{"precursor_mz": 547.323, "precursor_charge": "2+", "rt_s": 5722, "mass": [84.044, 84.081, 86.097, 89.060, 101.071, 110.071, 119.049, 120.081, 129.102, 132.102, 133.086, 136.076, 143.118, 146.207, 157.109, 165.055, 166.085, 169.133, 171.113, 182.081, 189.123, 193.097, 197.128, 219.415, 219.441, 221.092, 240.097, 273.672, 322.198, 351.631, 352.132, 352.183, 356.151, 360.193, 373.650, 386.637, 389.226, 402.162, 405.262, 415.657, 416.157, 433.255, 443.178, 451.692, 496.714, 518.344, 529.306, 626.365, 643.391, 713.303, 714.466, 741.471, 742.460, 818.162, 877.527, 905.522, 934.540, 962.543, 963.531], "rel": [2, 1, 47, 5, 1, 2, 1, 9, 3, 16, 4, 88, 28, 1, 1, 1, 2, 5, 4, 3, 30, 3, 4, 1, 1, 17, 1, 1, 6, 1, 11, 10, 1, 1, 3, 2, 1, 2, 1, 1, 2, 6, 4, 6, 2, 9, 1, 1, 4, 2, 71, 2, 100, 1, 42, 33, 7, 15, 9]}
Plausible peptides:
1) RYILPVYGI, confident
Monoisotopic mass: 1092.6332 Da | Taxon: Homo sapiens | Observed mass: 1092.631 Da
Identified fragments: immonium L/I 86.097; y1 132.102; immonium Y 136.076; int PV-CO 169.133; y2-H2O 171.113; y2 189.123; int YG-CO 193.097; int PV 197.128; int YG 221.092; b4++ 273.672; b5++ 322.198; y3 352.183; int PVY 360.193; a3 405.262; b3 433.255; b5-NH3 626.365; b5 643.391; a6 714.466; b6 742.460; a7 877.527; b7 905.522; b8 962.543

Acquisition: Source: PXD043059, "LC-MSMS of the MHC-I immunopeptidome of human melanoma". Biological source: Homo sapiens. A protease was not used on the sample before the peptides were measured. The instrument was orbitrap.